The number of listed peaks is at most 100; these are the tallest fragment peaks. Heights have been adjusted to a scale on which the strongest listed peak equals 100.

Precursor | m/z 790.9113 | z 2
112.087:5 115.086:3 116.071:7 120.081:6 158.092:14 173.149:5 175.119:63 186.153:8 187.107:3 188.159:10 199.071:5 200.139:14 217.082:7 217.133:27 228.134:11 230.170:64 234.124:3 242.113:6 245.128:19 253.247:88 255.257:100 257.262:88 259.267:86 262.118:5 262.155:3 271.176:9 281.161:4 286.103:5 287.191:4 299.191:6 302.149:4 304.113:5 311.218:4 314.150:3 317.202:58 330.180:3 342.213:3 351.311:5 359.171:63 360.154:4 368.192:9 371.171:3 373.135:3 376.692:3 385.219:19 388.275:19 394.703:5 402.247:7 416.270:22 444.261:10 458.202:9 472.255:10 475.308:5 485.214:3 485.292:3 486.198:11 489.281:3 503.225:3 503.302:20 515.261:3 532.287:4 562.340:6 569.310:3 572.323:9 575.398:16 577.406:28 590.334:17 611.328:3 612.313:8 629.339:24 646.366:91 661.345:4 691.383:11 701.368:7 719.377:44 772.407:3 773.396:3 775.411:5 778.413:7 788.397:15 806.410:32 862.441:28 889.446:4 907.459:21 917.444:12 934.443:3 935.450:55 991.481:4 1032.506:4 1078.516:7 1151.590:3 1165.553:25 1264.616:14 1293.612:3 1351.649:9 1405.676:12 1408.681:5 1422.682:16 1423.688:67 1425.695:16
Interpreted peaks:
  175.119 y1
  402.247 y3
  646.366 y5
  775.411 y6
  862.441 y7
  991.481 y8
  1078.516 y9
  1165.553 y10
  1264.616 y11
  317.202 b1
  416.270 b2
  503.302 b3
  590.334 b4
  719.377 b5
  806.410 b6
  935.450 b7
  1032.506 b8
  1293.612 b10
  158.092 y1-NH3
  271.176 y2-NH3
  385.219 y3-NH3
  532.287 y4-NH3
  629.339 y5-NH3
  485.292 b3-H2O
  572.323 b4-H2O
  701.368 b5-H2O
  788.397 b6-H2O
  917.444 b7-H2O
  388.275 a2
  475.308 a3
  562.340 a4
  691.383 a5
  778.413 a6
  907.459 a7
  286.103 internal-SSE-H2O
  304.113 internal-SSE
  359.171 internal-PFN
  472.255 internal-PFNL
  112.087 Imm-R-NH3
  120.081 Imm-F
  230.170 cleaved tag
Best match: [+229.1629]-SVSSESEPFNLR
Reliability: 0.99
Precursor error: +2.2 ppm | Neutral mass: 1579.808 Da | Stretches of unproven order: none

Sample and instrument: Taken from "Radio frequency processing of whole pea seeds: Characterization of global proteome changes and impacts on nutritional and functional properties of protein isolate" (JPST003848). Species of origin: Lathyrus oleraceus subsp. oleraceus. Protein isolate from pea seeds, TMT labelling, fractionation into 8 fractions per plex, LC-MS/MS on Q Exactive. Sample conditions: material: seed protein isolate. The proteins had been digested by trypsin. The instrument used was Q Exactive.